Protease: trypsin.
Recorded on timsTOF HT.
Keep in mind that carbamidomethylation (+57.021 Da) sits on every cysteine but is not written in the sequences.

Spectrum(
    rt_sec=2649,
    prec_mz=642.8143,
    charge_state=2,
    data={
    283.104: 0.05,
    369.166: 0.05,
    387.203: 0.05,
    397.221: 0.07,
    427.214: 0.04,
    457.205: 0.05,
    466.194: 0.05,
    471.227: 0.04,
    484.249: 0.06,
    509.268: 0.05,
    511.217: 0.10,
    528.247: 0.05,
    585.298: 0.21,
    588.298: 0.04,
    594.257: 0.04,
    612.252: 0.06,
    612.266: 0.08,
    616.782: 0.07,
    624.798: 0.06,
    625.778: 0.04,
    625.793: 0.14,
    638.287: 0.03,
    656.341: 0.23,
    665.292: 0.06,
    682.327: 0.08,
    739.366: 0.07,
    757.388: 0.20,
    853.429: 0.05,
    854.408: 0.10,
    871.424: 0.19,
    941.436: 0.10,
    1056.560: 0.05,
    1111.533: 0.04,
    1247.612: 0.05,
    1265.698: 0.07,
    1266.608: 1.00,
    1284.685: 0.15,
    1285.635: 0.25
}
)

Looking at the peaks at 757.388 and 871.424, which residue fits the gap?
Gap 114.036: asparagine (N), residue mass 114.043.

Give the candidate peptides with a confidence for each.
1. QGDLNTATSALGH [near certain, 99%]

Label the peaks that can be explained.
ion	m/z
y4	397.221
y5	484.249
y6	585.298
y7	656.341
y8	757.388
y9	871.424
b5	528.247
y8-H2O	739.366
y9-H2O	853.429
y9-NH3	854.408
y9-H2O^2	427.214
b3-H2O	283.104
b5-NH3	511.217
b6-NH3	612.266
b7-H2O	682.327
b10-H2O	941.436
b12-H2O	1111.533

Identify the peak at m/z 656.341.
m/z 656.341, ion y7, the last 7 residues (ATSALGH), charge 1+.